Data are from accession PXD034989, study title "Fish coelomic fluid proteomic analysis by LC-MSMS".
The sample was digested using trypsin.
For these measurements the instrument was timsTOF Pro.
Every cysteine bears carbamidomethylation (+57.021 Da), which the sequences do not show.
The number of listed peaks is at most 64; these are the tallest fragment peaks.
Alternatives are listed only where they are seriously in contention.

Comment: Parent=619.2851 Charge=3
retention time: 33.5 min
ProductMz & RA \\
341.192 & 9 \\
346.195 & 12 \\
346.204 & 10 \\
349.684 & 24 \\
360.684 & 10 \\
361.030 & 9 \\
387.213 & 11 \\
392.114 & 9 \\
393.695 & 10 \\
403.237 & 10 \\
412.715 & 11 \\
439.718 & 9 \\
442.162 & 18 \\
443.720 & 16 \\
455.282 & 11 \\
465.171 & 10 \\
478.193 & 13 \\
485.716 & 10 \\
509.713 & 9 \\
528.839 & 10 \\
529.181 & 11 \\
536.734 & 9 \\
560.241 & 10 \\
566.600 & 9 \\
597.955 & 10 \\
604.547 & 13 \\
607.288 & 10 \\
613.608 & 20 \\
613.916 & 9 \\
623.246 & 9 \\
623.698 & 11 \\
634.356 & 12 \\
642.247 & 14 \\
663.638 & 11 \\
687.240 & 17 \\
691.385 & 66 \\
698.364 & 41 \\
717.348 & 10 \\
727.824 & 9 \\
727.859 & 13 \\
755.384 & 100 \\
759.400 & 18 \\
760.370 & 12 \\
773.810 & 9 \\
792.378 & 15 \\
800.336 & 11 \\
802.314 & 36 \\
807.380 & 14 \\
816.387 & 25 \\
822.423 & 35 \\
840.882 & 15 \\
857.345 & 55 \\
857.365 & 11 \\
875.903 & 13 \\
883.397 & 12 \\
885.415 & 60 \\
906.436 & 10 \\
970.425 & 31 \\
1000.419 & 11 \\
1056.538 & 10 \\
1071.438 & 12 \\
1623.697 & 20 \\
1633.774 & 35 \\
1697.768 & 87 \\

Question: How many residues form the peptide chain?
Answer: A total of 17 residues.

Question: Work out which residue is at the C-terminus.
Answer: Lysine (K)

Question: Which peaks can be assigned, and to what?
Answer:
y3 341.192
y6 698.364
y6 2+ 349.684
y7 755.384
y8 2+ 443.720
y10 1056.538
y15 1697.768
y15 3+ 566.600
b6 687.240
b7 800.336
b8 857.345
b9 970.425
b9 2+ 485.716
y7-CH4SO 691.385
y8-CH4SO 822.423
y15-CH4SO 1633.774
y15-NH3 2+ 840.882
y16-H2O 2+ 875.903
parent-CH4SO 3+ 597.955
parent-NH3 3+ 613.608
internal DM(+15.99)E 392.114

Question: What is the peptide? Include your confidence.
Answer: SADM(+15.99)EHLGIMGPM(+15.99)IHGK (confident)